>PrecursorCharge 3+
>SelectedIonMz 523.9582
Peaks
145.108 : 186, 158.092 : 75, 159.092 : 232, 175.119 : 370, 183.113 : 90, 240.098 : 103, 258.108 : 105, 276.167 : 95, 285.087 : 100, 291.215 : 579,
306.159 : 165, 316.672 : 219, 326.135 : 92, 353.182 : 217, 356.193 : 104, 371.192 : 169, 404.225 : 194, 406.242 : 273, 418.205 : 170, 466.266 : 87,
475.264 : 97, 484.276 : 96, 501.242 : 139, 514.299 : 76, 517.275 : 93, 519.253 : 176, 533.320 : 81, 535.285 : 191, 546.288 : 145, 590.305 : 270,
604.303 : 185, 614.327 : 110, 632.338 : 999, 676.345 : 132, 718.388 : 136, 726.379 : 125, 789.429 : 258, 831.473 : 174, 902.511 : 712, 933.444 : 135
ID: EQLIQNLVPEDK[iTRAQ4plex] (very strong, 99%)
Molecular formula: C66[13C]3H116N17[15N]O23
Calculated mass: 1568.8532 Da
Mass error: -0.3 ppm
Intensity explained: 46%
Bonds covered: 8 of 11
Protein's organism: Mus musculus
Observed mass: 1568.853 Da
Labelled peaks: 145.108 [tag ion]; 240.098 [b2-H2O]; 258.108 [b2]; 291.215 [y1]; 316.672 [y4^2]; 353.182 [b3-H2O]; 356.193 [internal-IQN]; 371.192 [b3]; 406.242 [y2]; 466.266 [b4-H2O]; 484.276 [b4]; 517.275 [y3-H2O]; 535.285 [y3]; 614.327 [y4-H2O]; 632.338 [y4]; 726.379 [b6]

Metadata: Organism(s): Mus musculus. The sample: material: sperm; itraq mix: Cmtm4 knockout and wild type. enzyme=trypsin. The mass spectrometer used for acquisition was Q Exactive.